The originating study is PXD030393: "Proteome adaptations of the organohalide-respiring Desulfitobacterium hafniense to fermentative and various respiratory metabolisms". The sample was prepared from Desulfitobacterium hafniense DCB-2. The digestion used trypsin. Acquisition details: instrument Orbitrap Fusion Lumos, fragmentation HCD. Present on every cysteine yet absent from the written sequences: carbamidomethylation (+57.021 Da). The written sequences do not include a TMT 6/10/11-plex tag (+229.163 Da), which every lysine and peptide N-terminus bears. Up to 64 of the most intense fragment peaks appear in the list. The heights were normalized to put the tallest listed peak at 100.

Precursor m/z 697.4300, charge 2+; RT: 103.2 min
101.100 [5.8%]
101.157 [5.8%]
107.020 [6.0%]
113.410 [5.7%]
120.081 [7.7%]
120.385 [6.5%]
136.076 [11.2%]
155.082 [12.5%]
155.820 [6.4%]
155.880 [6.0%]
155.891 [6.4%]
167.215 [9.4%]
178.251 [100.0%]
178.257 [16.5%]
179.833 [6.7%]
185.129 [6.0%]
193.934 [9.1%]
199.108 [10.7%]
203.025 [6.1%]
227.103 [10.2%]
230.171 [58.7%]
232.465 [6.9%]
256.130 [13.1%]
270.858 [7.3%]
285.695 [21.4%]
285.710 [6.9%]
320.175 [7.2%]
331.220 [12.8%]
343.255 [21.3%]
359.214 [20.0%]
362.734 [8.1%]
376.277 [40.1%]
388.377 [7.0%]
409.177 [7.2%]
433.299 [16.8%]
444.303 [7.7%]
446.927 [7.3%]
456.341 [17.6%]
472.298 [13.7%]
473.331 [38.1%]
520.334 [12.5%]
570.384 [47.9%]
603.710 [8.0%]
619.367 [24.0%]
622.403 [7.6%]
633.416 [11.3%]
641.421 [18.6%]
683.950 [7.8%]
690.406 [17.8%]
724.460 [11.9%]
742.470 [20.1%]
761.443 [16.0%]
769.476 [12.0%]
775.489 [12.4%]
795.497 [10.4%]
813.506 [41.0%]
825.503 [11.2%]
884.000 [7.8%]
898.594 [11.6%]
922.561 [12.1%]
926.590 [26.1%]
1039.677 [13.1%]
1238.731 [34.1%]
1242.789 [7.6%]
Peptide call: ELFAALSGK - 0.99
Precursor error: +5.2 ppm
Bonds covered: 8 of 8
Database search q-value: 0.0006
Protein's organism: Desulfitobacterium hafniense
Observed mass: 1392.845 Da
Order not shown by the fragments: none
Explained peaks:
120.08 immonium F
230.17 tag ion
331.22 a1
359.21 b1
376.28 y1
433.30 y2
444.30 a2
472.30 b2
520.33 y3
619.37 b3
633.42 y4
690.41 b4
761.44 b5
775.49 y6
922.56 y7